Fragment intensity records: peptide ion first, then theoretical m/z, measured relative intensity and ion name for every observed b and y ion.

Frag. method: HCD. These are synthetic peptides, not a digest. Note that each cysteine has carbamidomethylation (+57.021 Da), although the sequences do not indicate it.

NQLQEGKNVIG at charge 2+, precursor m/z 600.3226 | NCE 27
{189.12, 378} "y2+"
{243.11, 764} "b2+"
{288.19, 12} "y3+"
{356.19, 355} "b3+"
{399.71, 65} "b7++"
{456.73, 457} "b8++"
{479.27, 17} "y9++"
{484.25, 169} "b4+"
{506.26, 463} "b9++"
{530.33, 31} "y5+"
{562.81, 56} "b10++"
{587.35, 151} "y6+"
{613.29, 105} "b5+"
{716.39, 204} "y7+"
{798.41, 226} "b7+"
{844.45, 271} "y8+"
{912.45, 473} "b8+"
{957.54, 421} "y9+"
{1011.52, 999} "b9+"

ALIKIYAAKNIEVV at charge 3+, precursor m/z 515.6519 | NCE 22
{118.09, 591} "y1+"
{185.13, 66} "b2+"
{217.15, 257} "y2+"
{298.21, 37} "b3+"
{387.25, 8} "b7++"
{422.25, 6} "y8++"
{422.77, 6} "b8++"
{426.31, 18} "b4+"
{486.82, 8} "b9++"
{539.39, 74} "b5+"
{543.84, 22} "b10++"
{600.38, 100} "b11++"
{664.90, 999} "b12++"
{680.91, 56} "y12++"
{702.45, 115} "b6+"
{714.43, 877} "b13++"
{772.46, 15} "y7+"
{773.49, 100} "b7+"
{844.53, 184} "b8+"
{972.62, 14} "b9+"
{1199.75, 6} "b11+"

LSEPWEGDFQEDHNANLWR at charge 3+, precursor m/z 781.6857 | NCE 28
{175.12, 79} "y1+"
{201.12, 94} "b2+"
{330.17, 16} "b3+"
{361.20, 48} "y2+"
{455.74, 22} "y7++"
{474.28, 22} "y3+"
{513.25, 12} "y8++"
{577.77, 17} "y9++"
{588.33, 51} "y4+"
{641.80, 20} "y10++"
{659.36, 59} "y5+"
{715.33, 170} "y11++"
{772.85, 85} "y12++"
{801.36, 567} "y13++"
{865.88, 504} "y14++"
{910.46, 103} "y7+"
{958.92, 318} "y15++"
{1007.45, 999} "y16++"
{1025.49, 61} "y8+"
{1071.97, 40} "y17++"
{1115.48, 70} "y18++"
{1154.53, 36} "y9+"
{1282.59, 24} "y10+"

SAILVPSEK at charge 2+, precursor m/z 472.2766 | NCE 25
{147.11, 10} "y1+"
{159.08, 273} "b2+"
{272.16, 434} "b3+"
{276.16, 13} "y2+"
{280.16, 8} "y5++"
{336.70, 5} "y6++"
{363.19, 27} "y3+"
{385.24, 157} "b4+"
{393.24, 340} "y7++"
{428.76, 9} "y8++"
{460.24, 761} "y4+"
{484.31, 50} "b5+"
{559.31, 690} "y5+"
{672.39, 999} "y6+"
{785.48, 367} "y7+"
{856.51, 9} "y8+"